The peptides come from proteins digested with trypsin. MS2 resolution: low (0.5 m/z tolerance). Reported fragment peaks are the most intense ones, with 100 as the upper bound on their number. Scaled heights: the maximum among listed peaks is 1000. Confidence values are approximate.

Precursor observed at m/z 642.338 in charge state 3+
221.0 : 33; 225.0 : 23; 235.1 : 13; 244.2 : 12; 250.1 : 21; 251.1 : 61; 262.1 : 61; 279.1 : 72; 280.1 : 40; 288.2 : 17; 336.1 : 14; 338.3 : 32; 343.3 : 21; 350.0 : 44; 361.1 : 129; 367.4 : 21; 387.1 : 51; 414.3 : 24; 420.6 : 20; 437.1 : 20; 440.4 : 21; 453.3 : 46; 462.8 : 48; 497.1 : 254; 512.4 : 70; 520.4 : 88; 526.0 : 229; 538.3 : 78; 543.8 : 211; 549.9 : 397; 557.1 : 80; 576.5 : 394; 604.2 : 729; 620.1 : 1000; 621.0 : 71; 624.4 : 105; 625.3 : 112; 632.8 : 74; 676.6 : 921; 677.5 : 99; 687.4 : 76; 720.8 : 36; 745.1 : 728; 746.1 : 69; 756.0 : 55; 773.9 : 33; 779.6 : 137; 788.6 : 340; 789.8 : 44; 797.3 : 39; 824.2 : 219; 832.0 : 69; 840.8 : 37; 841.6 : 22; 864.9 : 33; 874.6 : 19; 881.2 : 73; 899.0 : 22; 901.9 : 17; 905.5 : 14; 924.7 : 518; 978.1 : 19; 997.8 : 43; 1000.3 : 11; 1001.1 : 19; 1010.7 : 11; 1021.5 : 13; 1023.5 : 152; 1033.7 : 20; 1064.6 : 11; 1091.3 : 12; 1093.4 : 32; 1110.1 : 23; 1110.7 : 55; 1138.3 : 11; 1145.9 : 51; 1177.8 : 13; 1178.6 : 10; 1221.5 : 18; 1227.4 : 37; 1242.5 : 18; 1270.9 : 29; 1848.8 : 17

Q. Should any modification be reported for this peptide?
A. The answer is no.

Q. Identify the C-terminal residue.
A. Arginine (R)

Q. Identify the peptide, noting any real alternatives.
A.
#1 DYASHLSPGSIIQPQRR (99%)

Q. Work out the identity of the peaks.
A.
y6	797.3
y10++	576.5
y11++	620.1
y12++	676.6
y13++	745.1
y13+++	497.1
y14++	788.6
y14+++	526.0
y15++	824.2
y15+++	549.9
y16+++	604.2
b2	279.1
b3	350.0
b4	437.1
b6	687.4
y4-H2O	538.3
y15-H2O+++	543.8
a2	251.1
y14-H2O+++ or y14-NH3+++	520.4
y14-H2O++ or y6-H2O	779.6

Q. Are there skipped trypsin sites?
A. Missed cleavages: 1; C-terminal to R16.

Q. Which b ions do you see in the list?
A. b2, b3, b4 and b6.

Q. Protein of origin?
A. Nuclear receptor corepressor 2 (NCOR2, Q9Y618), residues 48 to 64.

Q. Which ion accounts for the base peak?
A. m/z 620.1 is due to y11++, that is, the last 11 residues (SPGSIIQPQRR), charge 2+.